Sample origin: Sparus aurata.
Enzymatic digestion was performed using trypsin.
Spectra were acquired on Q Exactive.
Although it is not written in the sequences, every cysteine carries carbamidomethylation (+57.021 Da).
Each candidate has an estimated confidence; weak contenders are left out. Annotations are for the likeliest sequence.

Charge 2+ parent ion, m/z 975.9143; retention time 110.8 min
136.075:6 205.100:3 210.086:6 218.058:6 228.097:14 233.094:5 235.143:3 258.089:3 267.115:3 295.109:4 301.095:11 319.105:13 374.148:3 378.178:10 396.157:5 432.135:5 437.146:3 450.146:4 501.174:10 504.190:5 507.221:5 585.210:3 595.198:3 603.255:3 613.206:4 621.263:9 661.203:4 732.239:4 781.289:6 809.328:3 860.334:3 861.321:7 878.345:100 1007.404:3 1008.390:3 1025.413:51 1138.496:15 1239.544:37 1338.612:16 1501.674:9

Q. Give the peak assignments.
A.
mz,ion
378.178,y3
507.221,y4
621.263,y5
781.289,y6
878.345,y7
1025.413,y8
1138.496,y9
1239.544,y10
1338.612,y11
1501.674,y12
218.058,b2
319.105,b3
450.146,b4
613.206,b5
603.255,y5-H2O
860.334,y7-H2O
861.321,y7-NH3
1007.404,y8-H2O
1008.390,y8-NH3
301.095,b3-H2O
432.135,b4-H2O
595.198,b5-H2O
585.210,a5
205.100,TM-CO internal
233.094,TM internal
258.089,PC internal
267.115,MY-CO internal
295.109,MY internal
396.157,TMY internal
501.174,PCNE internal
661.203,PCNEC internal
732.239,PCNECA internal
136.075,imm. Y

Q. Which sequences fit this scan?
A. GCTMYVTLFPCNECAK - near certain, 99%

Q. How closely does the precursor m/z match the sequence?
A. Calculated m/z: 975.9145; error: -0.2 ppm.

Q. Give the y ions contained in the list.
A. y3, y4, y5, y6, y7, y8, y9, y10, y11 and y12.

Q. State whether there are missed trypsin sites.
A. It has none.

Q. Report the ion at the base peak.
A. m/z 878.345 represents y7, namely the last 7 residues (PCNECAK), charge 1+.